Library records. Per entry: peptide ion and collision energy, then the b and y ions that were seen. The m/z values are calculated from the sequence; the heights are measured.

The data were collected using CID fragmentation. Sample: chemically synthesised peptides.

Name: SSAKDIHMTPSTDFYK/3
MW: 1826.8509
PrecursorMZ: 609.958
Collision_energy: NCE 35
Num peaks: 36
175.071 1 b2
229.126 1 y3^2
245.119 1 b5^2
246.108 1 b3
310.176 1 y2
337.163 1 y5^2
370.190 33 b7^2
374.203 5 b4
429.206 15 y7^2
435.711 16 b8^2
457.245 16 y3
479.729 7 y8^2
486.234 42 b9^2
489.230 65 b5
534.761 3 b10^2
545.250 5 y9^2
572.271 3 y4
578.277 11 b11^2
602.314 18 b6
613.779 2 y10^2
670.321 100 y11^2
673.319 4 y5
686.314 20 b13^2
727.835 6 y12^2
739.373 17 b7
759.848 6 b14^2
760.351 7 y6
791.882 7 y13^2
827.401 10 y14^2
841.380 9 b15^2
857.404 89 y7
870.414 6 b8
958.452 27 y8
971.461 8 b9
1089.492 15 y9
1454.662 1 y12

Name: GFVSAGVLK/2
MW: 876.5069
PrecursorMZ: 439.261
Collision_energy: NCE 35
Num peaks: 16
147.113 3 y1
205.097 46 b2
244.166 1 y5^2
260.197 7 y2
304.166 37 b3
337.216 12 y7^2
359.265 1 y3
391.198 11 b4
416.287 13 y4
462.235 6 b5
487.324 15 y5
519.256 1 b6
574.356 92 y6
618.325 5 b7
673.424 100 y7
731.409 6 b8

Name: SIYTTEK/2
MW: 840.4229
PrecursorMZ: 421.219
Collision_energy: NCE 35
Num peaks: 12
147.113 1 y1
201.123 25 b2
276.155 1 y2
321.161 1 y5^2
364.187 2 b3
377.203 1 y3
465.234 1 b4
478.251 4 y4
566.282 1 b5
641.314 100 y5
695.325 1 b6
754.398 1 y6

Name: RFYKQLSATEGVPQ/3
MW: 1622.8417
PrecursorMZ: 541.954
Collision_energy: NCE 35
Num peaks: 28
234.124 1 b3^2
244.129 24 y2
298.171 1 b4^2
304.177 1 b2
343.198 1 y3
400.219 1 y4
418.742 1 b6^2
462.259 1 b7^2
467.240 1 b3
497.777 1 b8^2
529.262 1 y5
579.312 1 y11^2
595.335 1 b4
612.822 1 b10^2
630.309 1 y6
641.333 1 b11^2
660.843 1 y12^2
690.867 100 b12^2
701.346 1 y7
723.394 1 b5
734.378 1 y13^2
739.394 4 b13^2
788.378 1 y8
836.478 1 b6
923.510 1 b7
994.547 1 b8
1095.595 1 b9
1224.637 1 b10